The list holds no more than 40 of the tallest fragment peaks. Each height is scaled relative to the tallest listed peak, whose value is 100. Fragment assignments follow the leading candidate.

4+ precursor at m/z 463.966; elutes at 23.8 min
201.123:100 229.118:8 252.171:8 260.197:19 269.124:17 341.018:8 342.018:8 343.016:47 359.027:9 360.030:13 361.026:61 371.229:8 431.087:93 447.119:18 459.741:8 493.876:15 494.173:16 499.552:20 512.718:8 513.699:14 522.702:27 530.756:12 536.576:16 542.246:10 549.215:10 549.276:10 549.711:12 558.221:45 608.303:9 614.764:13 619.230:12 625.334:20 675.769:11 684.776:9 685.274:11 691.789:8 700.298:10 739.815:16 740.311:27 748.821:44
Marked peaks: 260.197 -> y2 | 549.276 -> y4 | 522.702 -> y8++ | 558.221 -> y9++ | 614.764 -> y10++ | 700.298 -> y12++ | 748.821 -> y13++ | 542.246 -> y14+++ | 229.118 -> b2 | 625.334 -> b6 | 371.229 -> y3-H2O | 513.699 -> y8-H2O++ | 549.215 -> y9-H2O++ | 549.711 -> y9-NH3++ | 691.789 -> y12-NH3++ | 739.815 -> y13-H2O++ | 740.311 -> y13-NH3++ | 608.303 -> b6-NH3 | 201.123 -> a2 | 269.124 -> internal PGN
Top hit: DLKPGNLAVNEDC(+57.02)ELK and a calcium ion in place of two protons (+37.947 Da), position not fixed by the fragments (confidence 0.90)
Neutral mass: 1851.835 Da

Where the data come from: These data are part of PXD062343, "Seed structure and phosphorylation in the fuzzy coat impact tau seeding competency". Sample origin: Homo sapiens. Sample details: treatment: GSK3 beta + SAPK4 (MAPK13) + CK1 delta kinases. The proteins had been digested by trypsin. The fragmentation method was HCD, and the measurements were made on Orbitrap Exploris 480.